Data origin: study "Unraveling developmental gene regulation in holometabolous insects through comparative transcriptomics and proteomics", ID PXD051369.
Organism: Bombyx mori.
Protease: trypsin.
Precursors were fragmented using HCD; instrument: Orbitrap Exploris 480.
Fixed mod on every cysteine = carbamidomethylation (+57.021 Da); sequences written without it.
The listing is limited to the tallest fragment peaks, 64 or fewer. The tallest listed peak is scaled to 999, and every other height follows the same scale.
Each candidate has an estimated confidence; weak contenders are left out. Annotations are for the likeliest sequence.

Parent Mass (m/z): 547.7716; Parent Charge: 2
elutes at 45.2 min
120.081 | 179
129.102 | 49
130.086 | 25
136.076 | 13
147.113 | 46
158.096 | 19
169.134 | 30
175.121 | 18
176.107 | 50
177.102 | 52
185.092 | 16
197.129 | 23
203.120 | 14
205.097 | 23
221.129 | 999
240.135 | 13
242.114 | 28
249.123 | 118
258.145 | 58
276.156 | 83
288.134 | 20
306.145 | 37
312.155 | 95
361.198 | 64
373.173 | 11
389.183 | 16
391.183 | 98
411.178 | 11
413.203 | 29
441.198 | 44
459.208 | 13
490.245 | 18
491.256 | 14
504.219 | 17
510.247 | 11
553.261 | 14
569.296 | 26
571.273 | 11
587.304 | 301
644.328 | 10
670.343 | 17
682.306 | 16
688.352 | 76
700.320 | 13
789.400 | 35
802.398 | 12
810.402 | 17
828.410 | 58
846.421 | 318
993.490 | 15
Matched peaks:
- y1 +K, 147.113
- y2 +E, 276.156
- y3 +D, 391.183
- y5 +PV, 587.304
- y6 +T, 688.352
- y7 +T, 789.400
- y8 +G, 846.421
- y9 +F, 993.490
- b2 +TF, 249.123
- b3 +G, 306.145
- y1-H2O, 129.102
- y1-NH3, 130.086
- y2-H2O, 258.145
- y3-H2O, 373.173
- y5-H2O, 569.296
- y6-H2O, 670.343
- y8-H2O, 828.410
- b3-H2O, 288.134
- b4-H2O, 389.183
- a2, 221.129
- internal PV-CO, 169.134
- internal FG-CO, 177.102
- internal PV, 197.129
- internal FG, 205.097
- internal PVD, 312.155
- internal TPVD, 413.203
- internal PVDE, 441.198
- imm(F), 120.081
Peptide call: TFGTTPVDEK (confidence 0.99)
PTMs: none; Chemical formula: C48H75N11O18; Monoisotopic mass: 1093.5292 Da; Error: -0.5 ppm; Neutral mass: 1093.529 Da